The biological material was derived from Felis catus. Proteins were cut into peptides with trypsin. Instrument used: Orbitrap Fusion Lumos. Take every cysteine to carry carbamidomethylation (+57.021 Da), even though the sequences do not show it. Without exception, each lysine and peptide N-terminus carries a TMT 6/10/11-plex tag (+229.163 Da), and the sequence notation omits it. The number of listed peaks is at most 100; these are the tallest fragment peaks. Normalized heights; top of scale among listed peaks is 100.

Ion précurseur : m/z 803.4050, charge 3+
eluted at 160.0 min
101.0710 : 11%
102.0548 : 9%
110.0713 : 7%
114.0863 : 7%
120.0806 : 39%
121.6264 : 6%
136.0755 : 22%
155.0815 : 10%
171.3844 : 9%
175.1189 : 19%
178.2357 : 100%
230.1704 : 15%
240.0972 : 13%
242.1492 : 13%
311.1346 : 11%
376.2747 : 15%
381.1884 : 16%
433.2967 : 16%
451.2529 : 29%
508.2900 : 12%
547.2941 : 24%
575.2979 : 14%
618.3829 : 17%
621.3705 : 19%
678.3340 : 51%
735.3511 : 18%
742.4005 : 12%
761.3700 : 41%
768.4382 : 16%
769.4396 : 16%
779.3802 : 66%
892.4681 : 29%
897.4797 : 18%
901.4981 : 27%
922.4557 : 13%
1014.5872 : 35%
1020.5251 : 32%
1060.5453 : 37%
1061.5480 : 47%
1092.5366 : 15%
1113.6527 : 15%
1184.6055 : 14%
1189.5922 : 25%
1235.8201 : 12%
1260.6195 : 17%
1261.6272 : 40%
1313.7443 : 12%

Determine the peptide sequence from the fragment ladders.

Since the precursor at m/z 803.4050 has charge 3+, its neutral mass is 2407.193 Da.

y series, reading in from the C-terminus, initial value water plus a proton (19.018):
y1 175.1189: +156.1011 = R
y ion 508.2900: +333.1711 = a stretch that the mass alone does not identify
y ion 621.3705: +113.0805 = L/I
y ion 768.4382: +147.0677 = F
y ion 897.4797: +129.0415 = E
y ion 1060.5453: +163.0656 = Y
y ion 1189.5922: +129.0469 = E
y ion 1260.6195: +71.0273 = A
Step from the final y ion to the whole peptide (MH+): 1147.58 = a stretch that the mass alone does not identify

The b ladder begins at 1.007 (a proton) and is read from the N-terminus:
b ion 547.2941: +546.2868 = a mass that would fit M + W, after taking off the terminal +229.16
b ion 678.3340: +131.0399 = M
b ion 779.3802: +101.0462 = T
b ion 892.4681: +113.0879 = L/I
b ion 1020.5251: +128.0570 = Q

Given the precursor mass, the b ion at 1020.5251 and the y ion at 1260.6195 break bonds that are 128.06 apart: Q

These steps get as far as [546.2868]MTLQQAEYEFL[333.1711]R, leaving the gaps open. Read L as L or I.

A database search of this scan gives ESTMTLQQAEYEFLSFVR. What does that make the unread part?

(+229.16)-EST weighs 546.285, for the gap of 546.2868.
SFV weighs 333.169, for the gap of 333.1711.
Total: 2407.193 Da calculated, 2407.193 Da from the precursor.

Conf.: very strong
Annotated peaks: Imm-Q 101.07, Imm-E 102.05, Imm-F 120.08, Imm-Y 136.08, y1 175.12, whole tag 230.17, internal LQ 242.15, y4 508.29, b3 547.29, y5 621.37, b4 678.33, b5-H2O 761.37, y6 768.44, b5 779.38, b6 892.47, y7 897.48, y15-H2O++ 922.46, b7 1020.53, y8 1060.55, y8 13C 1061.55, y9 1189.59, y10 1260.62